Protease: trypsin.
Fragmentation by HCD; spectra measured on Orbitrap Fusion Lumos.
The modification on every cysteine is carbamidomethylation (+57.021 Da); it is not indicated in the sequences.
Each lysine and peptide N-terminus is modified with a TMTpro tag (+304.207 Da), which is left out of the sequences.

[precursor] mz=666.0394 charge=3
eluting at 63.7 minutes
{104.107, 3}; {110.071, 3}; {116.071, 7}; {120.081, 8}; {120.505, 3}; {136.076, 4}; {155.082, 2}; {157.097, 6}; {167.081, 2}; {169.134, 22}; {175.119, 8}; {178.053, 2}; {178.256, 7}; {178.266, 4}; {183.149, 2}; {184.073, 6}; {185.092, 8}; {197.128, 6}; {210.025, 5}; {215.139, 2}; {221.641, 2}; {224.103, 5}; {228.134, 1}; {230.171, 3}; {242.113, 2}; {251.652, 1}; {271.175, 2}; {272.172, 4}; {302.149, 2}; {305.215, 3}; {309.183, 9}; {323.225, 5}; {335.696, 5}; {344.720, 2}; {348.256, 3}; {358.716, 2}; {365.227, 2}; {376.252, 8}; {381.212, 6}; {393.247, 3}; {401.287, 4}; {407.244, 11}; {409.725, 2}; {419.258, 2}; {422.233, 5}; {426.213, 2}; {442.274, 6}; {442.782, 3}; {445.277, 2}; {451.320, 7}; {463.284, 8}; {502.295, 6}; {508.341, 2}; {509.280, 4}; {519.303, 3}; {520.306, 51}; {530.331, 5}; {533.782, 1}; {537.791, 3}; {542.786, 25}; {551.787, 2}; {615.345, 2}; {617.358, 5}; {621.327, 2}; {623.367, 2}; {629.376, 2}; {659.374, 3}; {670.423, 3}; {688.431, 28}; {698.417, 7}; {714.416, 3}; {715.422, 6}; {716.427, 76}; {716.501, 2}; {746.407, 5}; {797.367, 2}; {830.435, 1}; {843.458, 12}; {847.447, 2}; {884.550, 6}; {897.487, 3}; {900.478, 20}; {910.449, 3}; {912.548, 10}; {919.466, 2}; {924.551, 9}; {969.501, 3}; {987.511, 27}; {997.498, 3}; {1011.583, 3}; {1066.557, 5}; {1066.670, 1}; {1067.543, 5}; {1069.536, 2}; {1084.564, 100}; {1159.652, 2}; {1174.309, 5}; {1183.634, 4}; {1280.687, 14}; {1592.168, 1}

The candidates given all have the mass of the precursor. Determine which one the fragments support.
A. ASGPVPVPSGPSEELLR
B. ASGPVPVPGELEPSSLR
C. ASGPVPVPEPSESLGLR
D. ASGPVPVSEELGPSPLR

The answer is ASGPVPVPSGPSEELLR, option A. Matches (b and y ions) = 19 for A, 12 for B, 13 for C and 11 for D.

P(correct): 0.99
Labelled peaks: 175.119 [y1] | 401.287 [y3] | 530.331 [y4] | 659.374 [y5] | 746.407 [y6] | 843.458 [y7] | 422.233 [y7^2] | 900.478 [y8] | 987.511 [y9] | 1084.564 [y10] | 542.786 [y10^2] | 1183.634 [y11] | 1280.687 [y12] | 376.252 [b1] | 463.284 [b2] | 520.306 [b3] | 617.358 [b4] | 716.427 [b5] | 912.548 [b7] | 271.175 [y2-NH3] | 969.501 [y9-H2O] | 1066.557 [y10-H2O] | 1067.543 [y10-NH3] | 533.782 [y10-H2O^2] | 445.277 [b2-H2O] | 502.295 [b3-H2O] | 698.417 [b5-H2O] | 348.256 [a1] | 688.431 [a5] | 884.550 [a7] | 155.082 [internal GP] | 157.097 [internal PS-CO] | 167.081 [internal PS-H2O] | 169.134 [internal PV-CO] | 185.092 [internal PS] | 197.128 [internal PV] | 224.103 [internal SGP-H2O] | 242.113 [internal SGP] | 381.212 [internal PVPS] | 393.247 [internal PVPV] | 305.215 [intact tag]